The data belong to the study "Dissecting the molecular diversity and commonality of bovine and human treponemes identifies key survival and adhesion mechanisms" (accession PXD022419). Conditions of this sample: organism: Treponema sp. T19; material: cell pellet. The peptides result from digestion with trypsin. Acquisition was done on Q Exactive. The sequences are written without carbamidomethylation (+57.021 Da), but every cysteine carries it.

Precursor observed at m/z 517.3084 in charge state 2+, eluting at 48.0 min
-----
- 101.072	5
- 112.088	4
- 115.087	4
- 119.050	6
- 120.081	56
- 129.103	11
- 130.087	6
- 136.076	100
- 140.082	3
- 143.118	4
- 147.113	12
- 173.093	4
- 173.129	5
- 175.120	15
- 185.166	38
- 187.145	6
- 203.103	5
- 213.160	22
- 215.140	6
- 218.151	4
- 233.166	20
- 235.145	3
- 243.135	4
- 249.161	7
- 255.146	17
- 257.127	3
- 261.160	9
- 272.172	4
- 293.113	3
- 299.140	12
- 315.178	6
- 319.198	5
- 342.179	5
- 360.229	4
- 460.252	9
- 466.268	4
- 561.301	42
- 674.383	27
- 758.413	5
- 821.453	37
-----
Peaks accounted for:
175.120 → y1 +R
272.172 → y2 +P
460.252 → y4 +TS
561.301 → y5 +T
674.383 → y6 +I
821.453 → y7 +F
213.160 → b2 +VL
360.229 → b3 +F
255.146 → y2-NH3
342.179 → y3-NH3
185.166 → a2
187.145 → int. IT-CO
203.103 → int. TT
215.140 → int. IT
233.166 → int. LF-CO
261.160 → int. LF
112.088 → imm(R-NH3)
120.081 → imm(F)
Sequence: VLFITTSPR
Estimated confidence: high, 99%
Mods: none
Chemical formula: C48H80N12O13
Monoisotopic mass: 1032.5968 Da
Backbone bonds with an ion: 6 of 8
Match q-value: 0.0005
Observed mass: 1032.602 Da
Residues whose order the peaks leave open: V1-L2, T6-S7